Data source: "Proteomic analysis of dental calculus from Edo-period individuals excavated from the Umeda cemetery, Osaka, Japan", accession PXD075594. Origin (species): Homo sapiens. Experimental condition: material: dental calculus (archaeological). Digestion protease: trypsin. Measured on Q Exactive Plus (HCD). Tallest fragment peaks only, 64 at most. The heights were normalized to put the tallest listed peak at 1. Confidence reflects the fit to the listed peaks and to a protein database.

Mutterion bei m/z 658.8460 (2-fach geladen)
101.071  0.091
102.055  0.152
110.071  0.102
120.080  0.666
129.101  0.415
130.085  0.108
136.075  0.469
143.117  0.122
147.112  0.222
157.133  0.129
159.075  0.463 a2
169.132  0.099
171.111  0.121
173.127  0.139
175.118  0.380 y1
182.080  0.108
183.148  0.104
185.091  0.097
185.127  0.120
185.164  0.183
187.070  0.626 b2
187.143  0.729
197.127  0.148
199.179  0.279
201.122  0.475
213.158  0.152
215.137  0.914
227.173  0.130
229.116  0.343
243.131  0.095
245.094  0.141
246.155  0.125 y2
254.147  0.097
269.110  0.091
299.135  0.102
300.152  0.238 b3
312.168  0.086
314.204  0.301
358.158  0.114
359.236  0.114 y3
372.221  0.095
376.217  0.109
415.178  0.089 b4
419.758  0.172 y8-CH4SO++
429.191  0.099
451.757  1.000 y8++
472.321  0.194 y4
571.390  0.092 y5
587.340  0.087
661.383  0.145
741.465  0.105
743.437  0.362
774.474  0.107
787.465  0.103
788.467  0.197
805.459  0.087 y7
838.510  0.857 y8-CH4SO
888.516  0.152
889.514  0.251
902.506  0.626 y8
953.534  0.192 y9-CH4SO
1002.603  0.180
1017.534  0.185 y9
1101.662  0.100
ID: N[Deamidated]ALDPM[Oxidation]SVLLAR, almost certain
Calculated mass: 1315.6806 Da; Precursor mass error: -2.4 ppm; Backbone bonds with an ion: 9 of 11; Source protein: Lysosomal Pro-X carboxypeptidase (PRCP, P42785); Species: Homo sapiens; Residues whose order the peaks leave open: N1-A2, M6-S7